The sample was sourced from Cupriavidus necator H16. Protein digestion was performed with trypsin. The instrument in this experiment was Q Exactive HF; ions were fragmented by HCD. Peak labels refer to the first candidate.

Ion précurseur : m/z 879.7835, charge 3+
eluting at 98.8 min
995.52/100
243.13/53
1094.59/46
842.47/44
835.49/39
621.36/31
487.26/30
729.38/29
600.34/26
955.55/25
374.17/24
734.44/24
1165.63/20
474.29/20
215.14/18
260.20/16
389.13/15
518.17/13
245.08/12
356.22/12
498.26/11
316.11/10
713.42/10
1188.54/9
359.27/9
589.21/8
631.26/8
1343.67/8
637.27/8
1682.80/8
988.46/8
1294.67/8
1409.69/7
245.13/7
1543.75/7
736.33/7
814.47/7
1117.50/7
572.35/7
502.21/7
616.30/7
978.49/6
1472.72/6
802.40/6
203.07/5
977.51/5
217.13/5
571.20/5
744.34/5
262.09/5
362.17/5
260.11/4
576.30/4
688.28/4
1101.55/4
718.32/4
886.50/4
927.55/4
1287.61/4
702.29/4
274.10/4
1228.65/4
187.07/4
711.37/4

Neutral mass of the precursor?
M = (m/z − 1.00728) × 3 = 2636.329 Da.

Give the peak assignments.
- 187.07: internal-DA
- 203.07: internal-SD
- 215.14: a2
- 217.13: internal-PF-CO
- 243.13: b2
- 245.08: internal-DE
- 245.13: internal-PF
- 260.11: internal-VC[Carbamidomethyl]
- 260.20: y2
- 262.09: internal-C[Carbamidomethyl]T
- 274.10: internal-SDA
- 316.11: internal-ADE
- 356.22: b3
- 359.27: y3
- 362.17: internal-FDV
- 374.17: internal-PFE
- 389.13: internal-SDAD
- 474.29: y4
- 487.26: internal-ELPF
- 498.26: y8++
- 572.35: a5
- 600.34: b5
- 621.36: y5
- 711.37: b6-H2O
- 729.38: b6
- 734.44: y6
- 814.47: a7
- 835.49: y7
- 842.47: b7
- 927.55: a8
- 955.55: b8
- 977.51: y8-H2O
- 978.49: y8-NH3
- 995.52: y8
- 1094.59: y9
- 1165.63: y10
- 1228.65: b11
- 1294.67: y11
- 1343.67: b12
- 1409.69: y12
- 1472.72: b13
- 1543.75: b14
- 1682.80: y15

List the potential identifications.
LELPFELISDADEAVC[Carbamidomethyl]TLFDVIK, probability 99%

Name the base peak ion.
Ion y8 is the peak at m/z 995.52: the last 8 residues (CTLFDVIK), charge 1+.

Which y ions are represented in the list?
y2, y3, y4, y5, y6, y7, y8, y9, y10, y11, y12 and y15.